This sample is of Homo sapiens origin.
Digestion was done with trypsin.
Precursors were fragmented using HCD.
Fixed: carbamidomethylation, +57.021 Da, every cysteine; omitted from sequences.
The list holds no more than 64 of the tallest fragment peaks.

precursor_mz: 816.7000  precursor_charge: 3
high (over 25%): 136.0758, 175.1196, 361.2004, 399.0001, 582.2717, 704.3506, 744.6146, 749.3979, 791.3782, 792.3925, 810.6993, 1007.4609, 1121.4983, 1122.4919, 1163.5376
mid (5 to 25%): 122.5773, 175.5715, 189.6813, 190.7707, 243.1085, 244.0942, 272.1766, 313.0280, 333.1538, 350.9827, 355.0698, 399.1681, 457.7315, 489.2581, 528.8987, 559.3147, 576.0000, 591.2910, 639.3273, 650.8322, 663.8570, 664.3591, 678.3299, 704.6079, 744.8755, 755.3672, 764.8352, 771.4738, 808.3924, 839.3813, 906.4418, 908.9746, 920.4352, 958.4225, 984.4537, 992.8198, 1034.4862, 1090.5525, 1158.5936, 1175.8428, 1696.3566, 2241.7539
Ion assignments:
mz,ion
175.1196,y1
361.2004,y2
489.2581,y3
704.3506,y5
791.3782,y6
920.4352,y7
1007.4609,y8
1122.4919,y9
591.2910,b6
678.3299,b7
906.4418,b9
1034.4862,b10
1163.5376,b11
582.2717,b11^2
764.8352,b14^2
810.6993,parent-H2O^3
244.0942,internal DQ
136.0758,imm Y
Assignment: [Gln->pyro-Glu]-QAATHVSLDQEYDSESSQQWR, probability 0.99
Modifications: cyclisation to pyroglutamate on the N-terminus
Monoisotopic mass: 2447.0626 Da
Matched intensity: 46%
Bonds covered: 13 of 20
Source protein: Trafficking protein particle complex subunit 8 (TRAPPC8, Q9Y2L5)
Position in protein: 691-711
Species: Homo sapiens